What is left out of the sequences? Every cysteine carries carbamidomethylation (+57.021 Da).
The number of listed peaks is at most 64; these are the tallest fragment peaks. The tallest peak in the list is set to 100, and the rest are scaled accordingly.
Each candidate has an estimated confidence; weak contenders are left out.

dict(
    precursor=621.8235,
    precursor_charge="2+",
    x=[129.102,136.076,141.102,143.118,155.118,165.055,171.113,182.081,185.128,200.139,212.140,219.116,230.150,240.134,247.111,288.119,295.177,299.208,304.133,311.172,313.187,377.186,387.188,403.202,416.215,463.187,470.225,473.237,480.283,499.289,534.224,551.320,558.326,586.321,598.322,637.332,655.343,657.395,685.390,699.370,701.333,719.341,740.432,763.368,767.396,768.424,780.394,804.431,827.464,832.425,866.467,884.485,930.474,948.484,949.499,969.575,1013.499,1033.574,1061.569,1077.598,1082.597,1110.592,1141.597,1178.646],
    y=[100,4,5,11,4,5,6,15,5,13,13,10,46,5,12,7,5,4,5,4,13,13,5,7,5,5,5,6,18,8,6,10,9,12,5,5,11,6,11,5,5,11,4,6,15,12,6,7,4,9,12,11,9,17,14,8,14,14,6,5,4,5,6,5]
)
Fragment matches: 182.08 [y1 +Y] | 480.28 [y4 +KGI] | 551.32 [y5 +A] | 767.40 [y7 +SE] | 866.47 [y8 +V] | 1013.50 [y9 +M[Oxidation]] | 1141.60 [y10 +K] | 230.15 [b2 +TK] | 377.19 [b3 +M[Oxidation]] | 763.37 [b7] | 948.48 [b9 +KG] | 1061.57 [b10 +I] | 949.50 [y9-CH4SO] | 1077.60 [y10-CH4SO] | 212.14 [b2-H2O] | 313.19 [b3-CH4SO] | 499.29 [b5-CH4SO] | 699.37 [b7-CH4SO] | 827.46 [b8-CH4SO] | 884.49 [b9-CH4SO] | 930.47 [b9-H2O] | 1033.57 [a10] | 288.12 [internal SEA] | 299.21 [internal KGI] | 387.19 [internal VSEA] | 416.22 [internal SEAK] | 463.19 [internal M[Oxidation]VSE] | 136.08 [immonium Y]
Best candidate: TKM[Oxidation]VSEAKGIY (99%)
Monoisotopic mass: 1241.6326 Da; Share of listed intensity explained: 47%; Bonds covered: 8 of 10; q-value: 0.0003; Organism: Caenorhabditis elegans; Measured neutral mass: 1241.632 Da

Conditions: Origin (species): Caenorhabditis elegans. Proteins were cut into peptides with chymotrypsin.